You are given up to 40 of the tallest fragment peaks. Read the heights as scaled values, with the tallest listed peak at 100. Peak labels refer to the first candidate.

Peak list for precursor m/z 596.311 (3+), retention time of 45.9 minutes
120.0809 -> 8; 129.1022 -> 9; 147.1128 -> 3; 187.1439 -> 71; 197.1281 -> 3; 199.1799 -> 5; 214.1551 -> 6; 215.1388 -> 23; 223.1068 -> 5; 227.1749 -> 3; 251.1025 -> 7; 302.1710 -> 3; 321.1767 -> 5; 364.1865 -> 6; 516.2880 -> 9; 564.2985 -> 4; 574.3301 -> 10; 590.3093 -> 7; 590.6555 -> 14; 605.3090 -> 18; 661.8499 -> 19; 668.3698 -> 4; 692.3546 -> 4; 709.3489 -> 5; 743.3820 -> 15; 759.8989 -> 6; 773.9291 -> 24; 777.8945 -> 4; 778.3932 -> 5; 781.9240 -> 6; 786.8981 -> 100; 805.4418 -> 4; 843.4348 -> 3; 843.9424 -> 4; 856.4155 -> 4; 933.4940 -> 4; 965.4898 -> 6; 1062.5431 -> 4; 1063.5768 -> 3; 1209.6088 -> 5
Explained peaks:
147.1128	y1
321.1767	y3
564.2985	y5
692.3546	y6
805.4418	y7
933.4940	y8
1062.5431	y9
1209.6088	y10
605.3090	y10(2+)
661.8499	y11(2+)
743.3820	y12(2+)
786.8981	y13(2+)
843.4348	y14(2+)
215.1388	b2
302.1710	b3
129.1022	y1-H2O
777.8945	y13-H2O(2+)
197.1281	b2-H2O
187.1439	a2
590.3093	precursor-H2O(3+)
223.1068	internal SY-CO
251.1025	internal SY
364.1865	internal LSY
120.0809	imm F
778.3932	y13-H2O(2+) iso1
843.9424	y14(2+) iso1
Sequence: TLSYIFEQLQKDSSK
P(correct): 99%
Mods: none
Molecular formula: C80H127N19O27
Calculated mass: 1785.9149 Da
Bond coverage: 12 of 14
Observed mass: 1785.911 Da
Residues the ladder does not order: K11-D12

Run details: Experimental condition: run type: standard. MS/MS fragmentation: HCD. The sample consists of synthetic peptides.